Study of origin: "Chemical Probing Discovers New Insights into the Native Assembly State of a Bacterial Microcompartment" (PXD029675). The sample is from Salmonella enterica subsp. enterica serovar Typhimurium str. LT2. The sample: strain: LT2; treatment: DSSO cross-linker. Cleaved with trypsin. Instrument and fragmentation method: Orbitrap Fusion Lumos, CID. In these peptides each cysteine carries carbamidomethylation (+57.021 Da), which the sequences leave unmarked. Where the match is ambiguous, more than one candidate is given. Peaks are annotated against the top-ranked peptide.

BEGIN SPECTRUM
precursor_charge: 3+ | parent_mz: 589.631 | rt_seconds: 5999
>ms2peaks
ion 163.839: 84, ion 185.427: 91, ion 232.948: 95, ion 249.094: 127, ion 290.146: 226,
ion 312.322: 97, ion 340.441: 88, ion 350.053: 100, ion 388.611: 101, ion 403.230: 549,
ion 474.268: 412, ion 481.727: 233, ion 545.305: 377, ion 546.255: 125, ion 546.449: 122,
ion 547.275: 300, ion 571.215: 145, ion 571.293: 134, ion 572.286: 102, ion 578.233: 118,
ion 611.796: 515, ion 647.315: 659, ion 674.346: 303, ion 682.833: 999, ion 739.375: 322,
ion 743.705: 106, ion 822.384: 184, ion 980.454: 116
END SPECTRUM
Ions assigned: 290.146: y2 | 403.230: y3 | 474.268: y4 | 545.305: y5 | 674.346: y6 | 822.384: b7 | 980.454: b9
Peptide candidates:
1. YISSEEISALEAAIDR 90%
Mods: none | Elemental formula: C76H123N19O29 | Calculated mass: 1765.8734 Da | Bonds covered: 7 of 15 | Neutral mass: 1765.871 Da